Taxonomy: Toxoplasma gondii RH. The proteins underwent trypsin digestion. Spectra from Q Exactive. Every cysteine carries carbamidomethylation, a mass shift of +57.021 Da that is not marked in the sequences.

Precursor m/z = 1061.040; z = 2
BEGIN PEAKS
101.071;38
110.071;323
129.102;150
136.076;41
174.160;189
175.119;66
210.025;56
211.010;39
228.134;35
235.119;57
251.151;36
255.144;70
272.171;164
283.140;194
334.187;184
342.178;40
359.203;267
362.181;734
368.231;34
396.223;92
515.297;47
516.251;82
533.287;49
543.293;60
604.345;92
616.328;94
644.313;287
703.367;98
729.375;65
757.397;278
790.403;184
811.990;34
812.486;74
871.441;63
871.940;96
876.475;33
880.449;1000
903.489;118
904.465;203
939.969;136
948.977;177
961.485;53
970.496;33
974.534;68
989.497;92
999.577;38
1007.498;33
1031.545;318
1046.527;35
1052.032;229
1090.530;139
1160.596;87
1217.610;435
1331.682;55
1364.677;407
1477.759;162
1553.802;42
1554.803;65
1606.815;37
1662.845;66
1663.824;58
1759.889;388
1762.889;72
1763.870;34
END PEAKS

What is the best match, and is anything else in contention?
[Gln->pyro-Glu]-QIHPGQLFGEGALSSSAVSPR, probability 99%

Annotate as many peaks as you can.
101.071 is immonium Q; 110.071 is immonium H; 175.119 is y1+; 235.119 is internal HP; 251.151 is internal IH; 255.144 is y2-NH3+; 272.171 is y2+; 283.140 is internal PGQ; 334.187 is a3+; 342.178 is y3-NH3+; 359.203 is y3+; 362.181 is b3+; 396.223 is internal PGQL; 516.251 is b5+; 543.293 is internal PGQLF; 644.313 is b6+; 703.367 is y7+; 757.397 is b7+; 790.403 is y8+; 871.441 is y18-H2O++; 871.940 is y18-NH3++; 876.475 is a8+; 880.449 is y18++; 903.489 is y9+; 904.465 is b8+; 939.969 is y19-H2O++; 948.977 is y19++; 961.485 is b9+; 1031.545 is y11+; 1052.032 is parent-H2O++; 1090.530 is b10+; 1160.596 is y12+; 1217.610 is y13+; 1331.682 is b13+; 1364.677 is y14+; 1477.759 is y15+; 1662.845 is y17+; 1759.889 is y18+

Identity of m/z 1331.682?
m/z 1331.682 corresponds to b13+, i.e. the first 13 residues (QIHPGQLFGEGAL), charge 1+.